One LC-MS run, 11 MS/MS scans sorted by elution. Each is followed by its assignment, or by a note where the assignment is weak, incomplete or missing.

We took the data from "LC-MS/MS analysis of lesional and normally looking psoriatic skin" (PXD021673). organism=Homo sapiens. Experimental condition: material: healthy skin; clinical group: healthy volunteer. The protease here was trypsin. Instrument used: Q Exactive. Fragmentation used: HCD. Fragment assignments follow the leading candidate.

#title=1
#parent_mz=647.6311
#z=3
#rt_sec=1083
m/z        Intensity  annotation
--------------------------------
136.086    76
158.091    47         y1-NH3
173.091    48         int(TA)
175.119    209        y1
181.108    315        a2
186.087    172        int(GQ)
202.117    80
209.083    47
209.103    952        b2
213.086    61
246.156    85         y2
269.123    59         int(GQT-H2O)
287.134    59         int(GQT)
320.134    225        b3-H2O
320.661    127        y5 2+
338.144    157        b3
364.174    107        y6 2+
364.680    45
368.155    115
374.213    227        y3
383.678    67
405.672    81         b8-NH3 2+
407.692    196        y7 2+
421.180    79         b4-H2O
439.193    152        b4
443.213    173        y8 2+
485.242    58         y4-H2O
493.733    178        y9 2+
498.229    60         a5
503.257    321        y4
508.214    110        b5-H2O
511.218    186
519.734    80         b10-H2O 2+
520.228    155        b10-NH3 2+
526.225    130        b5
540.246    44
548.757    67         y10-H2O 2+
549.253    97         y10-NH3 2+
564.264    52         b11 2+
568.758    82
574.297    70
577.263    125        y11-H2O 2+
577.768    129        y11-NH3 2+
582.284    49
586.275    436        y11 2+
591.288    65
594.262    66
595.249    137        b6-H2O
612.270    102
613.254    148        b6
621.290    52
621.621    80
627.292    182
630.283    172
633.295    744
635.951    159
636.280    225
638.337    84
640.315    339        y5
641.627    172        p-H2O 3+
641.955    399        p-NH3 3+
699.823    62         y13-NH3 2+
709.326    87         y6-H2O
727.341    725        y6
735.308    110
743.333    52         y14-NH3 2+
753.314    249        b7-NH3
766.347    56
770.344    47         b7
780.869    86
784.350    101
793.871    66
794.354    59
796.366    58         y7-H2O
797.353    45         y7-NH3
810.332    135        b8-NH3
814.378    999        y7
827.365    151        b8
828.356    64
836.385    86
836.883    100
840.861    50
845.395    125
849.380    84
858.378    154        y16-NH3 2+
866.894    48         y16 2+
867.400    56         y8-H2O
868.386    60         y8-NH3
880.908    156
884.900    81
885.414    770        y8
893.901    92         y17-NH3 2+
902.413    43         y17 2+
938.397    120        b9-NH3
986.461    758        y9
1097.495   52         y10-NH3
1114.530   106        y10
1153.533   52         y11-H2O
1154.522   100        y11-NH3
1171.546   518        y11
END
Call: HAETSSR(+0.98)GQTASSHEQAR, 90%
Modified residues: citrullination on R7
Molecular formula: C75H121N29O32
Calculated monoisotopic mass: 1939.8732 Da
Mass error: -0.9 ppm
Bonds covered: 17 of 17
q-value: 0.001

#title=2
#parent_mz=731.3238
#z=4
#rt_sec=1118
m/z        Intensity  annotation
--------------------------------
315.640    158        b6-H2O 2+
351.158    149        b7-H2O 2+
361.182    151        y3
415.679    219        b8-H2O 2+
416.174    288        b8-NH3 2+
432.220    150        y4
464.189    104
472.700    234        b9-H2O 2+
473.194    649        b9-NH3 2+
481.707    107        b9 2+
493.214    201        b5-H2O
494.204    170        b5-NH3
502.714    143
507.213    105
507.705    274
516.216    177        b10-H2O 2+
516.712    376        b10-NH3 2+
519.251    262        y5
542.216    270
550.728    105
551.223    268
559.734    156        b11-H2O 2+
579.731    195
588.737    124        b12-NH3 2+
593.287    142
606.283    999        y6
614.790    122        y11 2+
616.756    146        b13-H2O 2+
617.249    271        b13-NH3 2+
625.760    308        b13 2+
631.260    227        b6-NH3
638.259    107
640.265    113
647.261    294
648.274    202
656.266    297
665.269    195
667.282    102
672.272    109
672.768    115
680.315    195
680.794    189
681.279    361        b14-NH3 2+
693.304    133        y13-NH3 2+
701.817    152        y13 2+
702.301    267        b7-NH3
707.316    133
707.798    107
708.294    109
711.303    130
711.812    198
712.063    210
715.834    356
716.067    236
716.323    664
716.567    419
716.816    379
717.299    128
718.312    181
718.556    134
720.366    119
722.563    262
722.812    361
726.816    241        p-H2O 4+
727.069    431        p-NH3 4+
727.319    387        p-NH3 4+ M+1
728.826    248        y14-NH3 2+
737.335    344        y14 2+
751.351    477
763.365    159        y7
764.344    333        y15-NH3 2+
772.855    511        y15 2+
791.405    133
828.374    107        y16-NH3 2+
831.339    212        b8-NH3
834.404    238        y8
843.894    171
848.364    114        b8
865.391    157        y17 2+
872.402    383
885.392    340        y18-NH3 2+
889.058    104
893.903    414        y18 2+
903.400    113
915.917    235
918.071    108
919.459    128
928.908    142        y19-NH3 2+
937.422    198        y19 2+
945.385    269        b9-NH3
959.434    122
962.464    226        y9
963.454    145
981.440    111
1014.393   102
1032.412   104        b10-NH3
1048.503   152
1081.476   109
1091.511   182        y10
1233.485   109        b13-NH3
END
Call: QSGTHHAENSSGGQAASSHEQAR(+0.98)SSAGER, 90%
Modified residues: citrullination on R23
Molecular formula: C112H176N44O49
Calculated monoisotopic mass: 2921.2633 Da
Mass error: +1.0 ppm
Bonds covered: 18 of 28
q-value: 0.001

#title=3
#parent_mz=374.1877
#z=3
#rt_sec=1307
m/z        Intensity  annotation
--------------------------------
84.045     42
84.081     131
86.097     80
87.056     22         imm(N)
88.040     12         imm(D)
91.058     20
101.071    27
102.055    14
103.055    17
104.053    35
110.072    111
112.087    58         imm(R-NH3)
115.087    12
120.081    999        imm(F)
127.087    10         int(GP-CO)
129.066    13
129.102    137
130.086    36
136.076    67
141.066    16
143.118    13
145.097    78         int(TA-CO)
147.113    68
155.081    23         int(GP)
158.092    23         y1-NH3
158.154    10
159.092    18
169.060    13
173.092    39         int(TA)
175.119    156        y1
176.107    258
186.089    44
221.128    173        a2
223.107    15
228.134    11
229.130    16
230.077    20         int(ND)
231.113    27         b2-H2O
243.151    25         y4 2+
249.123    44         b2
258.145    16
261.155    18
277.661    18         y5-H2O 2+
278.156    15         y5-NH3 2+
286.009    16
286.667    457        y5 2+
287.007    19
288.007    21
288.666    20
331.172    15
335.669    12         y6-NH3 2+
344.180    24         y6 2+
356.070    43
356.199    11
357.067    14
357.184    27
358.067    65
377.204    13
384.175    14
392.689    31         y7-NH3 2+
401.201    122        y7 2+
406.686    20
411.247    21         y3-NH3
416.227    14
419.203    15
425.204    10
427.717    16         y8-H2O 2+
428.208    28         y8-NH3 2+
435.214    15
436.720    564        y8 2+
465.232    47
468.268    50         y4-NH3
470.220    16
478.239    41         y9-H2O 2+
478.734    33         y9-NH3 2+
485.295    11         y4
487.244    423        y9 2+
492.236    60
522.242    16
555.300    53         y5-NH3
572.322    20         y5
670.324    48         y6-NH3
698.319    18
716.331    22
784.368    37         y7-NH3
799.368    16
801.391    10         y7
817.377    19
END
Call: FTANDSGPRR, 99%
Modified residues: none
Molecular formula: C46H73N17O16
Calculated monoisotopic mass: 1119.5421 Da
Mass error: -0.8 ppm
Bonds covered: 7 of 9
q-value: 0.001

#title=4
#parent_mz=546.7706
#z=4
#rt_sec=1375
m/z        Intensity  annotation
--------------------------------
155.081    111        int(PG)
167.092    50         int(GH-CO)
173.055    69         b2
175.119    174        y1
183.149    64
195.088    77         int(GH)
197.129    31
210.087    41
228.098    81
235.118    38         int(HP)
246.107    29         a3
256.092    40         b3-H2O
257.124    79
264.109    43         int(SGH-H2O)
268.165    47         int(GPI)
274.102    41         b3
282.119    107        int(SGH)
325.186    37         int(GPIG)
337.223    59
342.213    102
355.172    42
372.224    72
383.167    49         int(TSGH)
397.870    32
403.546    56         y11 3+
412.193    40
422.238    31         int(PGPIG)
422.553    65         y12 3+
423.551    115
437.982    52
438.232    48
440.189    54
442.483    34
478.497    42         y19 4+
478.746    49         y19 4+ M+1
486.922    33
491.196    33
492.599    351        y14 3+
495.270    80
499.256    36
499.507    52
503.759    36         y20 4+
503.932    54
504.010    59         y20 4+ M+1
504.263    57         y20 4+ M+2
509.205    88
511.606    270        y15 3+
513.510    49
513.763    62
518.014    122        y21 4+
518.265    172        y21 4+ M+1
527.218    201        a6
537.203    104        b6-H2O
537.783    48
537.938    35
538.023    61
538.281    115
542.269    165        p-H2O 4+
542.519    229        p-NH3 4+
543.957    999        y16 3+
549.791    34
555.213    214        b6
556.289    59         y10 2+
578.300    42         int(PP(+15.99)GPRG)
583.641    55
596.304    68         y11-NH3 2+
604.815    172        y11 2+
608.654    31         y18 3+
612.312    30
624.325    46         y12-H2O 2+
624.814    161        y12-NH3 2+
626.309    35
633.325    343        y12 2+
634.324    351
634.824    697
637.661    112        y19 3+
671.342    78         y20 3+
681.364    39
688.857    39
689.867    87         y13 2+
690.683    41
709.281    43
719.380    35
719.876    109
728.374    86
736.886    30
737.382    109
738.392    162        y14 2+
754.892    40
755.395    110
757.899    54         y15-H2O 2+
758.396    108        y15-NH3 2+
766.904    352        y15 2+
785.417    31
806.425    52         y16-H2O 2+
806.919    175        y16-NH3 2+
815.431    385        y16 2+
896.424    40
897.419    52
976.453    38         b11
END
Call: DGTSGHPGPIGPP(+15.99)GPRGNRGER, 60% or something else, 40%

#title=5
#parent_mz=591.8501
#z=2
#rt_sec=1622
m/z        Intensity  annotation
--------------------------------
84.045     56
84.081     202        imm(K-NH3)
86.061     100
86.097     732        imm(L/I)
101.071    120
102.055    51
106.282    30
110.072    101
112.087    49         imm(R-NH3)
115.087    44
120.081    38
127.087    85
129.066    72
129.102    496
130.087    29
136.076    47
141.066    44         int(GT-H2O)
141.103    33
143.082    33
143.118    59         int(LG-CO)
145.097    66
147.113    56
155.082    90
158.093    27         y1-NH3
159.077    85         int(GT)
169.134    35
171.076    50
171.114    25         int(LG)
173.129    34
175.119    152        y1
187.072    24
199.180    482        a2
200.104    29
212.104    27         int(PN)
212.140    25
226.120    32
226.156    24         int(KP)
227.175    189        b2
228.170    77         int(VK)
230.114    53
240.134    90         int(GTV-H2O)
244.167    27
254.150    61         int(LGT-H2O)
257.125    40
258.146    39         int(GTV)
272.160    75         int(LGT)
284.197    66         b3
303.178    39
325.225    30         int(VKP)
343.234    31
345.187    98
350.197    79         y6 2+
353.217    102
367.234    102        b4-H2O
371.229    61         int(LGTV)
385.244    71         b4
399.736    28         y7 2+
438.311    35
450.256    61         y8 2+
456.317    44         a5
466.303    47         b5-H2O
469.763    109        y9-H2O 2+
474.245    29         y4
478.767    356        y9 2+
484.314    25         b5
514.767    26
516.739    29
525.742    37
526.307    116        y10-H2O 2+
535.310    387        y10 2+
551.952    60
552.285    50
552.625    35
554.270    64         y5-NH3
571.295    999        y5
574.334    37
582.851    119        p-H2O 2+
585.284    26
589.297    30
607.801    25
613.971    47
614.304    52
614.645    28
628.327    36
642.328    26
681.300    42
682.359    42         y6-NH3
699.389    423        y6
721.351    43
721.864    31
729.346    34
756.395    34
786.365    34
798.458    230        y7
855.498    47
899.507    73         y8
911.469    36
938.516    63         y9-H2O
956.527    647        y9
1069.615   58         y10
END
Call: ILGTVKPNANR, 99%
Modified residues: none
Molecular formula: C51H91N17O15
Calculated monoisotopic mass: 1181.6881 Da
Mass error: -2.0 ppm
Bonds covered: 8 of 10
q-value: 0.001

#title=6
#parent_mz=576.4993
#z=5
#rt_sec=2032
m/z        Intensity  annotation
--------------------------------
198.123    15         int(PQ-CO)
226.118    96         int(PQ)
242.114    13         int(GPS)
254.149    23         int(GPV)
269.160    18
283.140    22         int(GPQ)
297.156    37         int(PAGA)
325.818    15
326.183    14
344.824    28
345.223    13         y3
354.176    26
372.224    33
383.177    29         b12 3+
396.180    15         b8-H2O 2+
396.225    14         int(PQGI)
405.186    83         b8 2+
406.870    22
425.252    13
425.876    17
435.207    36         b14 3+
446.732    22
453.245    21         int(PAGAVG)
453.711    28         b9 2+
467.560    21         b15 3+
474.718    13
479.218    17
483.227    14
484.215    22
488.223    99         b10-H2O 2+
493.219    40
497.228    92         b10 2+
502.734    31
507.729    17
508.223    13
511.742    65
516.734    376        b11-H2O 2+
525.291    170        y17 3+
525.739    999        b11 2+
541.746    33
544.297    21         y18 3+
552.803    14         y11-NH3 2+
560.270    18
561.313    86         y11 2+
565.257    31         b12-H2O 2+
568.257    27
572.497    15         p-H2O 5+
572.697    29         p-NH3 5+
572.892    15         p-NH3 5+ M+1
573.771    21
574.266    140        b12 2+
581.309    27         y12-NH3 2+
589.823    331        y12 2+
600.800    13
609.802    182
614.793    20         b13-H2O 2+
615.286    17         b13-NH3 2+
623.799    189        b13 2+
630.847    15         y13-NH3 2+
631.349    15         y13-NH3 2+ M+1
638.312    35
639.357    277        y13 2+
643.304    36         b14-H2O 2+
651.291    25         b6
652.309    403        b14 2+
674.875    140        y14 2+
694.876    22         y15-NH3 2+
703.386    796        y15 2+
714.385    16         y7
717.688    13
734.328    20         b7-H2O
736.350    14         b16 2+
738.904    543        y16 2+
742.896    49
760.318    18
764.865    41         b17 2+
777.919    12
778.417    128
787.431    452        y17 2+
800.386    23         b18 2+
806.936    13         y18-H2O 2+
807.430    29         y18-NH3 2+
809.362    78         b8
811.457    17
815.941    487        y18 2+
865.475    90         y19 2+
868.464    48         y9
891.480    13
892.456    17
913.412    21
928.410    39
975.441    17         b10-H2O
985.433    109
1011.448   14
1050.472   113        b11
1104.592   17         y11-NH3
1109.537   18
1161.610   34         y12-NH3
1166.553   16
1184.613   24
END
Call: HGNRGETGPSGPVGPAGAVGPRGPSGPQGIR with an M+2 precursor, 99%
Modified residues: none
Molecular formula: C120H194N44O39
Calculated monoisotopic mass: 2875.4550 Da
Bonds covered: 17 of 30
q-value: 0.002

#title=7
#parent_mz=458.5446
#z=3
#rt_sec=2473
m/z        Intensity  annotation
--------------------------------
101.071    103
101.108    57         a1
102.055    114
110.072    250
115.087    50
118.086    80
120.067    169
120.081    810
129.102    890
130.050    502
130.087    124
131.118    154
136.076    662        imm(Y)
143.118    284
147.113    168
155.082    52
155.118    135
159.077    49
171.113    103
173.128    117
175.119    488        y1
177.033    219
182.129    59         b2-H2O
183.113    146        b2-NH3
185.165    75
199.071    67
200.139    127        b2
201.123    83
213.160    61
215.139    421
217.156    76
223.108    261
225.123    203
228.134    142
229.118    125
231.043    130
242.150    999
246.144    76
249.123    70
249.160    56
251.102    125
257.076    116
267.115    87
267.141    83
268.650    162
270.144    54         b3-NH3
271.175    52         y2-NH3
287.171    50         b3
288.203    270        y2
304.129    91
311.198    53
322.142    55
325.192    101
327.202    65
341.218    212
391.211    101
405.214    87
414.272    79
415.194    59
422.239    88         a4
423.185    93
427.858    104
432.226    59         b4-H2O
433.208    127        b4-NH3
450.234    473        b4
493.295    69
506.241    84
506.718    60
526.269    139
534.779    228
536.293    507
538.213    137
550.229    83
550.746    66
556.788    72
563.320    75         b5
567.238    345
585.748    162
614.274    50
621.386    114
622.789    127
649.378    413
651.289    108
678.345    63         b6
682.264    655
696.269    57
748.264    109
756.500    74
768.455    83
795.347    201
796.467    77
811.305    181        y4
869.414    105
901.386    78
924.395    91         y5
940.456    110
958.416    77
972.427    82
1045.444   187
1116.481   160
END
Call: KASYLDC(+305.07)IR, 90%
Modified residues: glutathionylation on C7
Molecular formula: C56H92N16O20S2
Calculated monoisotopic mass: 1372.6115 Da
Mass error: +0.3 ppm
Bonds covered: 7 of 8
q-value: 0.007

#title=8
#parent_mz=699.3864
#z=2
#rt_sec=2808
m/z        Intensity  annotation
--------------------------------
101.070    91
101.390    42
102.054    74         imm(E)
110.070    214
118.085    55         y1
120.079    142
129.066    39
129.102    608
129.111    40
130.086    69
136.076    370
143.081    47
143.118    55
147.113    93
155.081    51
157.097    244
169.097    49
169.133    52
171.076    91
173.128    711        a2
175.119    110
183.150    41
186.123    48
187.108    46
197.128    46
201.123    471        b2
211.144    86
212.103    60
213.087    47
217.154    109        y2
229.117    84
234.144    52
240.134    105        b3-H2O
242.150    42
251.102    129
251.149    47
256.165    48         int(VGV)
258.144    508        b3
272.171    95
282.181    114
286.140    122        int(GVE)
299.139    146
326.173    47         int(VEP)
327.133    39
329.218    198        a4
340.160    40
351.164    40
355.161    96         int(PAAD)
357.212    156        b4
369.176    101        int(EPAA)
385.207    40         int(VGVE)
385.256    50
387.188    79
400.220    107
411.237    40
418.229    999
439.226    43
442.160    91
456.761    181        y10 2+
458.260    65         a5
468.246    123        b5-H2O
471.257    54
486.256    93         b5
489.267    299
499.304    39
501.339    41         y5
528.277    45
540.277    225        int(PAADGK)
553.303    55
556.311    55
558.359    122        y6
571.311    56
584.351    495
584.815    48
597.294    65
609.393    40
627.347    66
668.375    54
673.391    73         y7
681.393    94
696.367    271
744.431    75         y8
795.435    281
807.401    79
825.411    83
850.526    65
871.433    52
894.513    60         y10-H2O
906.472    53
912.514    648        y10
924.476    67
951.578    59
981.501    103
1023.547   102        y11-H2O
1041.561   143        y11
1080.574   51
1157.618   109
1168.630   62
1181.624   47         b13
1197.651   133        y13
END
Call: TVGVEPAADGKGVVV, 99%
Modified residues: none
Molecular formula: C61H104N16O21
Calculated monoisotopic mass: 1396.7562 Da
Mass error: +1.5 ppm
Bonds covered: 10 of 14
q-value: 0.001

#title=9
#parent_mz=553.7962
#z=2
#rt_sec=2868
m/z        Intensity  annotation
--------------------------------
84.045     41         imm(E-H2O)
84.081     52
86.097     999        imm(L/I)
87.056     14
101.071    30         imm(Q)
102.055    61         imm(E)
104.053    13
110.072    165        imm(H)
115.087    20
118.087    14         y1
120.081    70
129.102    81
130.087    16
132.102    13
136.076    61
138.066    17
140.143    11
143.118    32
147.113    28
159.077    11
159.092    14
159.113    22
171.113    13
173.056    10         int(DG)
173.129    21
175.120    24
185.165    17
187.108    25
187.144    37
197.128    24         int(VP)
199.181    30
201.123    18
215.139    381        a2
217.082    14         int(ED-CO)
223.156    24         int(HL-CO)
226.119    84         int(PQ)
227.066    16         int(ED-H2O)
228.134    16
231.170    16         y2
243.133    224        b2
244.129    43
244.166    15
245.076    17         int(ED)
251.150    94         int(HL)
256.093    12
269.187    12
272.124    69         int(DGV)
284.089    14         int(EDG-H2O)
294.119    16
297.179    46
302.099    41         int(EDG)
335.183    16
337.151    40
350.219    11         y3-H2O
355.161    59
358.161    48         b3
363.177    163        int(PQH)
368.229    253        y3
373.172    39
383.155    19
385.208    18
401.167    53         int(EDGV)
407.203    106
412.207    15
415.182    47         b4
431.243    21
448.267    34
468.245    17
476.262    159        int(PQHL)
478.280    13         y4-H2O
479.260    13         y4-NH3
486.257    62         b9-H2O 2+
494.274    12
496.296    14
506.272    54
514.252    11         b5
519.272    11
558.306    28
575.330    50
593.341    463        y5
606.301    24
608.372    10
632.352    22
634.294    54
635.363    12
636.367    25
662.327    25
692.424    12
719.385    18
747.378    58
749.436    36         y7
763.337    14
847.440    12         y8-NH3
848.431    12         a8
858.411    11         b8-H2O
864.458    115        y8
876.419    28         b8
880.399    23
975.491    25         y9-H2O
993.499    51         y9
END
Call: IEDGVPQHLV, 99%
Modified residues: none
Molecular formula: C49H79N13O16
Calculated monoisotopic mass: 1105.5768 Da
Mass error: +1.0 ppm
Bonds covered: 8 of 9
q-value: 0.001

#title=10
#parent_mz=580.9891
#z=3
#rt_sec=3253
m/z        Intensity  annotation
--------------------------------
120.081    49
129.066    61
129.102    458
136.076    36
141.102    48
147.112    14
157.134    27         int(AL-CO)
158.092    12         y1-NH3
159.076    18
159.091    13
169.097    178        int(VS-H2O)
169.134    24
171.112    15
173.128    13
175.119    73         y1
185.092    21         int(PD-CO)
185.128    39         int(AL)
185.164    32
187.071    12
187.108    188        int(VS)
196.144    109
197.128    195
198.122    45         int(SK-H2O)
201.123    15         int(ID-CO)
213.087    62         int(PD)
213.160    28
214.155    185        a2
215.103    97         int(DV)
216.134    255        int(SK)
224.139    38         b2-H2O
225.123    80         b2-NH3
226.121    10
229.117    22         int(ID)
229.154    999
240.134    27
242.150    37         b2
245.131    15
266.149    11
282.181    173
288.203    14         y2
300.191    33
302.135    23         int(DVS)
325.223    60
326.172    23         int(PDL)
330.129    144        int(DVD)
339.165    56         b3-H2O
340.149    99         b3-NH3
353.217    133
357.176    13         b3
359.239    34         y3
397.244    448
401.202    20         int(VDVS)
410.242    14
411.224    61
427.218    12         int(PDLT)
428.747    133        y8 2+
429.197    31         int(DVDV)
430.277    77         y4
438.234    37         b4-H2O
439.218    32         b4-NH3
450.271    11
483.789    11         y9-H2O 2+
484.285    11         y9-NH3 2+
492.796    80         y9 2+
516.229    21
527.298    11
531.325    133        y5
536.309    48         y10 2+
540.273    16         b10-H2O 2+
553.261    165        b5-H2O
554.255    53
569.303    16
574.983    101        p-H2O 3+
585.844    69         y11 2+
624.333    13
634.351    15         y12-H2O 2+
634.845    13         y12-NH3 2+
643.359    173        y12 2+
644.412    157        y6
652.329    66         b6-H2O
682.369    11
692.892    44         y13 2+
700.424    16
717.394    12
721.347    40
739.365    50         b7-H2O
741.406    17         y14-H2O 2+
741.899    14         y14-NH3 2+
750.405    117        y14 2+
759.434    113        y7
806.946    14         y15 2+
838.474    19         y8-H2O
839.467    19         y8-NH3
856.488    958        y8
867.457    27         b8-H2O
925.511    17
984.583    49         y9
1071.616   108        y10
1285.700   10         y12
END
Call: QIDVDVSKPDLTAALR, 99%
Modified residues: none
Molecular formula: C75H129N21O26
Calculated monoisotopic mass: 1739.9418 Da
Mass error: +2.1 ppm
Bonds covered: 15 of 15
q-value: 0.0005

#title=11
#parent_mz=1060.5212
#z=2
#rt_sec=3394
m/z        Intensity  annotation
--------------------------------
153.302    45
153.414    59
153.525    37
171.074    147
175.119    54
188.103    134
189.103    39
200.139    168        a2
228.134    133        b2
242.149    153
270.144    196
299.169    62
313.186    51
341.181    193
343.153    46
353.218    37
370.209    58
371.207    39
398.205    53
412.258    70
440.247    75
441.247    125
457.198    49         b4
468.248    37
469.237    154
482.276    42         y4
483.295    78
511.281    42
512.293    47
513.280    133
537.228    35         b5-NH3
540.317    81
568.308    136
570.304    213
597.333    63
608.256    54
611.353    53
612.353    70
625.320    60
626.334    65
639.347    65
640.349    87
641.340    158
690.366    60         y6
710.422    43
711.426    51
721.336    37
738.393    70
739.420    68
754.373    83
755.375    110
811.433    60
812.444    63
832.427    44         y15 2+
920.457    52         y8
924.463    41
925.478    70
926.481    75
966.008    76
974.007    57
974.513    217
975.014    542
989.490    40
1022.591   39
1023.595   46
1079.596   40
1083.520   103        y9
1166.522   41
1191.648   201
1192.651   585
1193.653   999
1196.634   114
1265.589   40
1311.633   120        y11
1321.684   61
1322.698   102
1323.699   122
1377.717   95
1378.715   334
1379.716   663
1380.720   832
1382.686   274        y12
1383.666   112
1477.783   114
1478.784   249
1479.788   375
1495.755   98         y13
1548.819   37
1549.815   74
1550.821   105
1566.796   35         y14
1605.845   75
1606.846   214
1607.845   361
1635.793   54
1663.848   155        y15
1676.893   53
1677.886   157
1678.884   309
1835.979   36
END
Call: NIDNPALADIYTEHAHQVV, 90%
Modified residues: none
Molecular formula: C93H142N26O31
Calculated monoisotopic mass: 2119.0334 Da
Mass error: -2.6 ppm
Bonds covered: 10 of 18
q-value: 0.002